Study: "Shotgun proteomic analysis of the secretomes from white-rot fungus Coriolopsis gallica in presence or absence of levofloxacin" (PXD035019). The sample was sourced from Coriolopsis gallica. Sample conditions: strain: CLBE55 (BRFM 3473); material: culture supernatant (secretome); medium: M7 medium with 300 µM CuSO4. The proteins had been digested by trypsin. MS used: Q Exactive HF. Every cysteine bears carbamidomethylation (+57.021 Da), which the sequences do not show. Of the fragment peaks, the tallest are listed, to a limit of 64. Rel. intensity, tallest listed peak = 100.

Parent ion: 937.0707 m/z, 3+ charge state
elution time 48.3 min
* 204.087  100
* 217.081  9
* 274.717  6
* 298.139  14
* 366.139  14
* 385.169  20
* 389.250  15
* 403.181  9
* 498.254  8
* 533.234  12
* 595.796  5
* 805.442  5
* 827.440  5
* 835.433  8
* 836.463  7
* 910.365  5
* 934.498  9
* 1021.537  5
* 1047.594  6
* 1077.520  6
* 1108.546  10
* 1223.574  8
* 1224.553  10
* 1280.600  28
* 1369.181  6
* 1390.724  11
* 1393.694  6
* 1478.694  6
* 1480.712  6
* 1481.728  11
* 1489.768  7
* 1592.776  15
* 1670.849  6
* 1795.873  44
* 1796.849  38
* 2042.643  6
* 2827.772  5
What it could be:
#1 DTVSIGDSTDN[Glycan:HexNAc2Hex5]VTIR (high)
Monoisotopic mass: 2808.1918 Da | Precursor neutral mass: 2808.190 Da
Identified fragments:
204.087	HexNAc
217.081	b2
298.139	b3-H2O
366.139	HexHexNAc
385.169	b4-H2O
389.250	y3
403.181	b4
498.254	b5-H2O
595.796	y11²⁺
1077.520	y10
1592.776	Y0
1795.873	Y1
1796.849	Y1 M+1